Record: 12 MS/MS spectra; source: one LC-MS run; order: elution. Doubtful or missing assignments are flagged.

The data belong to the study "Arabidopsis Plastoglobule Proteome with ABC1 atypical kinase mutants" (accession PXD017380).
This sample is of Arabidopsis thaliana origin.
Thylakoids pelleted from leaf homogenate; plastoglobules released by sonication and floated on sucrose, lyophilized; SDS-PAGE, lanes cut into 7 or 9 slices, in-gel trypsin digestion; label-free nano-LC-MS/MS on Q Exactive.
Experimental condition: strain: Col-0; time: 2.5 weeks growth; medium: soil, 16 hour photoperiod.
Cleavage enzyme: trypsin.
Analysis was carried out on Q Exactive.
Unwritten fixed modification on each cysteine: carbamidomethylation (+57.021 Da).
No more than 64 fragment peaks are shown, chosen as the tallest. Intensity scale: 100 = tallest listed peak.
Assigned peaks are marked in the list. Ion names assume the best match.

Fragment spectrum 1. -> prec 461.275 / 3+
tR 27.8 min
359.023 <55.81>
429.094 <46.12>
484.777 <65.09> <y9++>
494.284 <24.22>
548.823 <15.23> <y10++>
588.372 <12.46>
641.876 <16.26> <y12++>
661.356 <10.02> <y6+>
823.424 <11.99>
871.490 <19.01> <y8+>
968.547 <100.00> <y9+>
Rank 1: VSVKPPLNVATEK [90%]
Share of listed intensity explained: 60%
Order not shown by the fragments: S2-V3, P6-L7, N8-K13

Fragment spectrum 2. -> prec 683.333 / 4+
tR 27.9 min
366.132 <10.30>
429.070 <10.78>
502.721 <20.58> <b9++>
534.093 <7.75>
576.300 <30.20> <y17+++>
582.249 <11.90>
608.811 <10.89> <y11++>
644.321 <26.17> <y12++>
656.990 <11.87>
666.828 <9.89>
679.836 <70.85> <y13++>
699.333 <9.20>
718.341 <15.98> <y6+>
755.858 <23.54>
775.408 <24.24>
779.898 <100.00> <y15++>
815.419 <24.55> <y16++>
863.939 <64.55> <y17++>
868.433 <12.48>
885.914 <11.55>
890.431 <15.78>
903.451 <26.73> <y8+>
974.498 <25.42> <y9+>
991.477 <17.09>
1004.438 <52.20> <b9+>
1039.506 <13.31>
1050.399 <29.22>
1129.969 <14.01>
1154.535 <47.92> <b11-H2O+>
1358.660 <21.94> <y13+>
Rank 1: VEKEM[Oxidation]GAQDPASIAANQAGKEEVDAR [90%]
Share of listed intensity explained: 70%
Order not shown by the fragments: V1-D9, S12-I13, N16-Q17, G19-K20, E21-R26

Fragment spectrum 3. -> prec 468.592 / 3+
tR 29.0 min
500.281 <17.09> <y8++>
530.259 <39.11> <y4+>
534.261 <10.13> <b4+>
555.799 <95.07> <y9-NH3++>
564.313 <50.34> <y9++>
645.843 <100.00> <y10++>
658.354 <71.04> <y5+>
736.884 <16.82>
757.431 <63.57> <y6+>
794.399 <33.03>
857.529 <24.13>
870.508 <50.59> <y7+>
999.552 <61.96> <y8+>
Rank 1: LYQELVKEEPR [99%]
Share of listed intensity explained: 88%
Order not shown by the fragments: E8-R11

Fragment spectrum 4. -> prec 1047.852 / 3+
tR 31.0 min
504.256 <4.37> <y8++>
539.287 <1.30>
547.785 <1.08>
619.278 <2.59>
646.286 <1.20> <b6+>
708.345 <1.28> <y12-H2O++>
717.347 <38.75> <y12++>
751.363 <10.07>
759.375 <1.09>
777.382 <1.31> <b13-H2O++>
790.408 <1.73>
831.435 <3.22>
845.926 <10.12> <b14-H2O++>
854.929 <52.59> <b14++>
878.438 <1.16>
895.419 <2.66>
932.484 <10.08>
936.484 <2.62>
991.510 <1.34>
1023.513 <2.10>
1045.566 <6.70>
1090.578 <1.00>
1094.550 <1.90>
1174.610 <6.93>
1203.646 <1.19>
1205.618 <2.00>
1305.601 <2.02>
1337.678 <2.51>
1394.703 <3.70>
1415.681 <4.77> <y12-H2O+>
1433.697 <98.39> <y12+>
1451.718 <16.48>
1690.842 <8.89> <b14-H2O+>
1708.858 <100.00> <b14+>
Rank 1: IASEMNRLKFYM[Oxidation]AHAQNLPFIENMEK [35%]; IASEM[Oxidation]NRLKFYMAHAQNLPFIENMEK [10%]
The doubt is over which residue is modified.

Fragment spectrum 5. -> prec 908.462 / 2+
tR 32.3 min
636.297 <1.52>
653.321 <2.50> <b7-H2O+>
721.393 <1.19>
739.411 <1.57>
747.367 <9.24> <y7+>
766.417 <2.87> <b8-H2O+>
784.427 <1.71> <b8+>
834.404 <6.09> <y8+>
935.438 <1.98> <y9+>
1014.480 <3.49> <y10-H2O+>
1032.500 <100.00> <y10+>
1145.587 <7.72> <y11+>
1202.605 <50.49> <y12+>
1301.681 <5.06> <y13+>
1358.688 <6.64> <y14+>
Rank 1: LETNGVGLPTSPSSSDVR [90%]
Share of listed intensity explained: 98%
Order not shown by the fragments: L1-N4, P12-R18

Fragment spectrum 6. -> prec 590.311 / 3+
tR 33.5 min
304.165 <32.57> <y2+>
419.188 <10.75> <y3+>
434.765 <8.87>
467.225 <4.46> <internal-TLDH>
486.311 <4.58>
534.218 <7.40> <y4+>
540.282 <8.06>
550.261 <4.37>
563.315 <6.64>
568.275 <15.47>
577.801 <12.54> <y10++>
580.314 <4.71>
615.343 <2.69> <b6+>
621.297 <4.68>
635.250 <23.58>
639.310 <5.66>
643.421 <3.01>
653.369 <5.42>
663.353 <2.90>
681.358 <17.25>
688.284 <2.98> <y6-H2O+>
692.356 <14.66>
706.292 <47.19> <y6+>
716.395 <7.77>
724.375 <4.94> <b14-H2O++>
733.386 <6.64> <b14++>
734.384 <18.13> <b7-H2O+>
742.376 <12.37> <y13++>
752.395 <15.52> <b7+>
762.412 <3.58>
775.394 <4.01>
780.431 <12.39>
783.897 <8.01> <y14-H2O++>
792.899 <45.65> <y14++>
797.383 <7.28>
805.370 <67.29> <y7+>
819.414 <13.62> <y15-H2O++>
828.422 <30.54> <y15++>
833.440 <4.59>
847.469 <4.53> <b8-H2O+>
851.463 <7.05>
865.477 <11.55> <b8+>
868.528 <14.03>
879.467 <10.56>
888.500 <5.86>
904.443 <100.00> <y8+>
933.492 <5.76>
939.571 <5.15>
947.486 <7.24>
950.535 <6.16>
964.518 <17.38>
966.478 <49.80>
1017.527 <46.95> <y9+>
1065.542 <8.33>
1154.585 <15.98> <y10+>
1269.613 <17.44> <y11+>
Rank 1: LATTLDHIVVATDDER [99%]
Share of listed intensity explained: 64%
Order not shown by the fragments: T4-L5, A11-T12, E15-R16

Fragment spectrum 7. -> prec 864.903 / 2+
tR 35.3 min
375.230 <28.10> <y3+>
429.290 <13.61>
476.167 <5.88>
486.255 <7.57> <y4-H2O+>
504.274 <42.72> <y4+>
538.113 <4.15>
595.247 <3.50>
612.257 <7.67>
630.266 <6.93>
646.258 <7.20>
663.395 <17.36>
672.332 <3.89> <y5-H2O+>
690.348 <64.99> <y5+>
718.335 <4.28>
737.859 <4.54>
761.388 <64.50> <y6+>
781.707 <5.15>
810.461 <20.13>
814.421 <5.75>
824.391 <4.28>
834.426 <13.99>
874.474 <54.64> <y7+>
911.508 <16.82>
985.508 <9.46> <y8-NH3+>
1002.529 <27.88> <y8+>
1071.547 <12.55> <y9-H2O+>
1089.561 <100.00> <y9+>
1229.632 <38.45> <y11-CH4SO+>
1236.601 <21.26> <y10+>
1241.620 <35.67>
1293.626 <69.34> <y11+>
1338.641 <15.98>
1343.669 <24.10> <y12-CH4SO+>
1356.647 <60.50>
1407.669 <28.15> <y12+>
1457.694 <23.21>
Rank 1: SSFNGM[Oxidation]SQLAWEVEK [99%]
Share of listed intensity explained: 68%
Order not shown by the fragments: S1-F3, V13-K15

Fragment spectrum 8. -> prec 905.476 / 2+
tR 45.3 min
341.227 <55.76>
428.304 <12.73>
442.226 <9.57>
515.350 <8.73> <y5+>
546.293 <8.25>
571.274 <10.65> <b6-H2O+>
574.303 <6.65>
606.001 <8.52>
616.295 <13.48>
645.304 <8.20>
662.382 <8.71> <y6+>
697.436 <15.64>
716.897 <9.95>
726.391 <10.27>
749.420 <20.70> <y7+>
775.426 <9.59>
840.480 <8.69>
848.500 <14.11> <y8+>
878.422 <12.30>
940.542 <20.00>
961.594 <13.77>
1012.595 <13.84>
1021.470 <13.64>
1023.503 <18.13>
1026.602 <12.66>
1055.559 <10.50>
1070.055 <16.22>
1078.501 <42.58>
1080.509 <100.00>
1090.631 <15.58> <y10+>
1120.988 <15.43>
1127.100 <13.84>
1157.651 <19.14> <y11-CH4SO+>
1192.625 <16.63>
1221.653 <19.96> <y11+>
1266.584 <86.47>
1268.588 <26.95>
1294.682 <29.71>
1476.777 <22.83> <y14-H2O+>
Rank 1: VTDATTMEIVSM[Oxidation]VLVGK [90%]
Share of listed intensity explained: 18%
Order not shown by the fragments: V1-T6, E8-I9, V13-K17

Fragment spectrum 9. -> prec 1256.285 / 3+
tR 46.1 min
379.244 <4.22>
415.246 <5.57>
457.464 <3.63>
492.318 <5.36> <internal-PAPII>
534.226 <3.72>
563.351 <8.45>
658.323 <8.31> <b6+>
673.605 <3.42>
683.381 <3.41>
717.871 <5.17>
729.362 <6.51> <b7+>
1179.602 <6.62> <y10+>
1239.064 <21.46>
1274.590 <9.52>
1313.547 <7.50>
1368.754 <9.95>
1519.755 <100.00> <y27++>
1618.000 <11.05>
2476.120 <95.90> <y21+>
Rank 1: NEPVFAAPAPIIAPYWSEEM[Oxidation]GTEAYDEAIEALKK [60%]

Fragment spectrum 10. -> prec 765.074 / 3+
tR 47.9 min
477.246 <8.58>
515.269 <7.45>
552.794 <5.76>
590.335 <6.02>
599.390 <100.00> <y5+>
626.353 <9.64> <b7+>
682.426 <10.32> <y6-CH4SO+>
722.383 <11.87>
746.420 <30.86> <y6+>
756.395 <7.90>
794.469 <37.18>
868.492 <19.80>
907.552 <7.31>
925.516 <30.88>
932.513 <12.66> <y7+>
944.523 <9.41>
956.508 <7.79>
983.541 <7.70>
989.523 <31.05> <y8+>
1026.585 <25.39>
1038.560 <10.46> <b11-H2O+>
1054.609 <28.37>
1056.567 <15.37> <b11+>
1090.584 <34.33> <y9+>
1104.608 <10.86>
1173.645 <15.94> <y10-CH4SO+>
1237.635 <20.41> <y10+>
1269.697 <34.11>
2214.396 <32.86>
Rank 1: GPSTGLLESTLFTGWM[Oxidation]PTLLR [90%]
Share of listed intensity explained: 49%
Order not shown by the fragments: G1-L7, E8-L11, P17-R21

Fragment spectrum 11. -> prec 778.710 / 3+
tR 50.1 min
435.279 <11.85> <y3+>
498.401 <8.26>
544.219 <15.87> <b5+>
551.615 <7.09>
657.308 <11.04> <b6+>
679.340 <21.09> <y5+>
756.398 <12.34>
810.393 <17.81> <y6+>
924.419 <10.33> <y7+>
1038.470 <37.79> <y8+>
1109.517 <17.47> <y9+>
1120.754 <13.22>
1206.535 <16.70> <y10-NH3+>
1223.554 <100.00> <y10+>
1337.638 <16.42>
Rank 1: DIAEDIVNQINANNMEDIFR [90%]
Share of listed intensity explained: 82%
Order not shown by the fragments: D1-D5, V7-I10, E16-D17, I18-R20

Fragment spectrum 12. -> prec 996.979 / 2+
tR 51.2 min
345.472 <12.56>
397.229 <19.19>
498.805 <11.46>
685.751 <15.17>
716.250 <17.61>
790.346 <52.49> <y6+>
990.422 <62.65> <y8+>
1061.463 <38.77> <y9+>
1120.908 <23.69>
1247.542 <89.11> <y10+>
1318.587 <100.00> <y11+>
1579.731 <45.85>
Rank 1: DIVSFLAWAAEPEMEER [90%]
Share of listed intensity explained: 70%
Order not shown by the fragments: D1-L6, A10-E11, P12-R17